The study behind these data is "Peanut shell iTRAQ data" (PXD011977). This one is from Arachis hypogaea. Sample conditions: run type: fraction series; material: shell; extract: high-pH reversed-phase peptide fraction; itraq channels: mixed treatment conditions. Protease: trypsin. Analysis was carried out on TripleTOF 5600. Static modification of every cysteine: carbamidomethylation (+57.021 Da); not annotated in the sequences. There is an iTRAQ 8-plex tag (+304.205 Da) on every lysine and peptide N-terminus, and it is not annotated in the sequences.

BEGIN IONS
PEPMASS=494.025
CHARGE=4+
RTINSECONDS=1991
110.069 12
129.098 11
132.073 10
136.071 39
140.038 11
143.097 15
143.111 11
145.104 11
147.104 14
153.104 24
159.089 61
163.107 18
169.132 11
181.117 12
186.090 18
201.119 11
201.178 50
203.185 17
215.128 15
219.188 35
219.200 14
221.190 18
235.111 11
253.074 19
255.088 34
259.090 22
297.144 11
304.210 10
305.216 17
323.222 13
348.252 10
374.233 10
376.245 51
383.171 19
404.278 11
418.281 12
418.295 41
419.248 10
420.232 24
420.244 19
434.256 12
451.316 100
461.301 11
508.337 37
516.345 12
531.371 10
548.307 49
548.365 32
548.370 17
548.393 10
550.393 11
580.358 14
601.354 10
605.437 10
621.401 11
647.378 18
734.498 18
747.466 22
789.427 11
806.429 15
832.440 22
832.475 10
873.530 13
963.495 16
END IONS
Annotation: y1+ +K = 451.316; y2+ +P = 548.370; b1+ +D = 420.244; b2+ +Q = 548.307; b3+ +V = 647.378; b5+ +AN = 832.440; b6+ +M = 963.495; cleaved tag = 305.216
Candidate sequences:
1. DQVANMYLWPK, firm
PTMs: only the fixed ones
Intensity explained: 20%
Order not fixed by the main ion series: A4-N5, Y7-W9